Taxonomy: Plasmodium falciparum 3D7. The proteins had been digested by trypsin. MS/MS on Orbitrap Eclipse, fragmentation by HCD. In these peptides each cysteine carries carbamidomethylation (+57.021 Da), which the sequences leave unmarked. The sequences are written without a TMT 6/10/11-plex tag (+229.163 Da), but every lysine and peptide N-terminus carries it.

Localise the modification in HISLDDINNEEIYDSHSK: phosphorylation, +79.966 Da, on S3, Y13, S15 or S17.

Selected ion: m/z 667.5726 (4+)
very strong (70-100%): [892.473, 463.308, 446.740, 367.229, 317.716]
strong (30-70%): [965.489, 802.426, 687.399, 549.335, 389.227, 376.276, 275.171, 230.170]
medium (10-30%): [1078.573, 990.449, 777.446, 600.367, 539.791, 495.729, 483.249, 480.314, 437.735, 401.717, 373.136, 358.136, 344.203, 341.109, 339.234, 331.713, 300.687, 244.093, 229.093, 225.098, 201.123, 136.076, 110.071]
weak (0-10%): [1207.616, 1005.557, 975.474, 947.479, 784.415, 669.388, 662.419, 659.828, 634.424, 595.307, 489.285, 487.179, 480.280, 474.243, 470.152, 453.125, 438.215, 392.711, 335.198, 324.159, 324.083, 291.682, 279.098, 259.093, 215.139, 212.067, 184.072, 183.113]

Localization to S3 is in line with y6++ at 483.249, b6++ at 495.729 and y6 at 965.489; localization to Y13 is not. y4 at 687.399, y5 at 802.426 and y6 at 965.489 can be matched with the modification on S3, but not with it on S15. The ions y2 at 463.308, y4 at 687.399 and y6 at 965.489 fit S3 and not S17. The peptide is HIS[+79.9663]LDDINNEEIYDSHSK, with the modification on S3.

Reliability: near certain
Peak assignments:
376.276 → y1
463.308 → y2
600.367 → y3
300.687 → y3++
687.399 → y4
344.203 → y4++
802.426 → y5
401.717 → y5++
965.489 → y6
483.249 → y6++
1078.573 → y7
539.791 → y7++
1207.616 → y8
367.229 → b1
480.314 → b2
324.159 → b3++
438.215 → b5++
990.449 → b6
495.729 → b6++
291.682 → y3-H2O++
669.388 → y4-H2O
335.198 → y4-H2O++
784.415 → y5-H2O
392.711 → y5-H2O++
947.479 → y6-H2O
474.243 → y6-H2O++
595.307 → y8-H2O++
659.828 → y9-H2O++
549.335 → b3-H3PO4
275.171 → b3-H3PO4++
662.419 → b4-H3PO4
331.713 → b4-H3PO4++
777.446 → b5-H3PO4
389.227 → b5-H3PO4++
892.473 → b6-H3PO4
446.740 → b6-H3PO4++
1005.557 → b7-H3PO4
339.234 → a1
225.098 → internal-SH
229.093 → internal-NN
244.093 → internal-NE
259.093 → internal-EE
279.098 → internal-YD
358.136 → internal-NNE
373.136 → internal-NEE
487.179 → internal-NNEE
110.071 → immonium H
136.076 → immonium Y
230.170 → tag ion